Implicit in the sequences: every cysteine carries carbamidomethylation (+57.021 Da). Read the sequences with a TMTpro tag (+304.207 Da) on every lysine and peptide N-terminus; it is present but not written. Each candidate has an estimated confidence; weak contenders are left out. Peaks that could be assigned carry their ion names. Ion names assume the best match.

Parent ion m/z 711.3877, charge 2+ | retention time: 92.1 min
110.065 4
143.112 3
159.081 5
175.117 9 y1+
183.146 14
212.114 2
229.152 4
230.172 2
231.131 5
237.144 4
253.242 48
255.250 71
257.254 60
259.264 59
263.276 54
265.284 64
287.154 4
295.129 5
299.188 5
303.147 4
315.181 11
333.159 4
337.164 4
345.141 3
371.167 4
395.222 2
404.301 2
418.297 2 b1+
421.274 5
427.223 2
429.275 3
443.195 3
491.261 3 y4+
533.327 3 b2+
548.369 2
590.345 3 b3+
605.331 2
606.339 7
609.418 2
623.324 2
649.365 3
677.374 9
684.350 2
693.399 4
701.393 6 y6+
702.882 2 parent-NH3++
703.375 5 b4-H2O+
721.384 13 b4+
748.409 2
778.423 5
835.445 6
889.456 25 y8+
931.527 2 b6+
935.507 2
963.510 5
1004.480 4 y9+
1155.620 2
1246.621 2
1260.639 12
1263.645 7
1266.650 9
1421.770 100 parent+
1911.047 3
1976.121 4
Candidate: IDGMPLTQSR (0.75)
Measured neutral mass: 1420.761 Da

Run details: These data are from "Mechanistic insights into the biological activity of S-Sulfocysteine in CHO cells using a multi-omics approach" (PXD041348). The sample analysed here came from Cricetulus griseus. enzyme=trypsin. The spectra were recorded on timsTOF Pro.